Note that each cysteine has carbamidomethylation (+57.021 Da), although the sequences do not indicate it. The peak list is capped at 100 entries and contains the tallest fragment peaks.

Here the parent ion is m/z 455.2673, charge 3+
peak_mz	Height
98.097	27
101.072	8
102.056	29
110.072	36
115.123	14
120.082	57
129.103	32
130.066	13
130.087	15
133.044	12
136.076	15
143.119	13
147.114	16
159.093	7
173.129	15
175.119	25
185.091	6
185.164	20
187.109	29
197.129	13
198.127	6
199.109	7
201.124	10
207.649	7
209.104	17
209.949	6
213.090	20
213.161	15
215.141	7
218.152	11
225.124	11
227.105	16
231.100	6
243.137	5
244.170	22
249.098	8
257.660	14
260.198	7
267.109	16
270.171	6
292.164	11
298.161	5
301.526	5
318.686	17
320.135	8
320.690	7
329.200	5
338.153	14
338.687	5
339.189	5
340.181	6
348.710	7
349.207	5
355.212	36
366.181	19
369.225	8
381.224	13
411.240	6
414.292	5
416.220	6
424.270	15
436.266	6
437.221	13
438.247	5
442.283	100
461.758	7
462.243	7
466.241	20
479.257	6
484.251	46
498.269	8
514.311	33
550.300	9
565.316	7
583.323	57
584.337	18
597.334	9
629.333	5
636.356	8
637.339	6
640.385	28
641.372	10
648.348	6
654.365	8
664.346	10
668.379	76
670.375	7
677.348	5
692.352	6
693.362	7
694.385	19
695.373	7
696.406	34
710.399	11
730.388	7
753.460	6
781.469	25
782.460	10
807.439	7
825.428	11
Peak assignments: y1 +K 147.114; y2 +A 218.152; y3 +H 355.212; y4 +E 484.251; y5 +V 583.323; y5++ 292.164; y6 +L 696.406; y6++ 348.710; y8++ +PE 461.758; b2 +K(me)W 329.200; b3 +L 442.283; b4++ +P 270.171; b5 +E 668.379; b6 +L 781.469; y1-H2O 129.103; y1-NH3 130.087; y2-NH3 201.124; y4-H2O 466.241; y5-H2O 565.316; y7-H2O 807.439; b3-H2O 424.270; a1 115.123; a3 414.292; a5 640.385; int VEH 366.181; int VEHA 437.221; immonium E 102.056; immonium H 110.072; immonium W 159.093
Best hit: K(me)WLPELVEHAK
Certainty: very likely, 90%
Alternative assignments: n/a
Elemental formula: C65H102N16O16
Theoretical neutral mass: 1362.7660 Da
Precursor mass error: +10.3 ppm
Share of listed intensity explained: 46%
Protein: Methylmalonate-semialdehyde/malonate-semialdehyde dehydrogenase [acylating], mitochondrial (ALDH6A1, Q02252)
Protein positions: 331-341

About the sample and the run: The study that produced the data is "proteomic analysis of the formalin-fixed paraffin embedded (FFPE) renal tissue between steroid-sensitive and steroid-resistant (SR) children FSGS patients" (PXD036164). Biological source: Homo sapiens. Sample conditions: material: kidney biopsy, formalin-fixed paraffin-embedded; clinical group: focal segmental glomerulosclerosis (children). The digestion used trypsin. Mass spectrometer Q Exactive HF, fragmentation HCD.